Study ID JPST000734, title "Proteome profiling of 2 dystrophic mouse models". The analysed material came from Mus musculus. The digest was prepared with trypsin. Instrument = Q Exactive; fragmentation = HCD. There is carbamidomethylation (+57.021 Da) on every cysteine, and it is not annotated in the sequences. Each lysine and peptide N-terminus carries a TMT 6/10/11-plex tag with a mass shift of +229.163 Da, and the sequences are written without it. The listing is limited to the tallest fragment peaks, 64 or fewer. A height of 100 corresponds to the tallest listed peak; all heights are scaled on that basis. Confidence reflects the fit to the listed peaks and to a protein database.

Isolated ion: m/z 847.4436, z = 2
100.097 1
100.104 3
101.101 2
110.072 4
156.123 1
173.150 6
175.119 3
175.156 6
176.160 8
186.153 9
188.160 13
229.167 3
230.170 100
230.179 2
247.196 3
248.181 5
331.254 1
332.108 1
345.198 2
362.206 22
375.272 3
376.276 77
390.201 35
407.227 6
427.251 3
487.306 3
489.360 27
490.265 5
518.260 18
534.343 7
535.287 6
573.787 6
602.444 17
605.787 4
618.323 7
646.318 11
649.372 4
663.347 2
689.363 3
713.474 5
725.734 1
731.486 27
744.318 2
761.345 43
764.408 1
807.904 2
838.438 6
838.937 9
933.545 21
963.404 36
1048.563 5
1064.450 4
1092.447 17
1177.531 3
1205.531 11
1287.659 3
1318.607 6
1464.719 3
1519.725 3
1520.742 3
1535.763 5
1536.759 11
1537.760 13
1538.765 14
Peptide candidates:
1) CQQDSDELLK: 99%
Calculated monoisotopic mass: 1692.8758 Da | Error: -1.9 ppm | Explained intensity: 74% | Backbone bonds with an ion: 8 of 9 | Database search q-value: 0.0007 | Residues whose order the peaks leave open: S5-D6
Ion assignments: intact tag at 230.17 | y1 at 376.28 | b4 at 761.35 | b6 at 963.40 | b1 at 390.20 | y2 at 489.36 | y4 at 731.49 | a1 at 362.21 | y6 at 933.55 | b2 at 518.26 | b7 at 1092.45 | y3 at 602.44 | b8 at 1205.53 | b3 at 646.32 | precursor-NH3++ at 838.94 | a3 at 618.32 | b9 at 1318.61 | precursor-H2O++ at 838.44 | a2 at 490.27 | y4-H2O at 713.47 | y7 at 1048.56 | a7 at 1064.45 | a8 at 1177.53 | y9-NH3 at 1287.66 | b4-NH3 at 744.32 | int. SDE at 332.11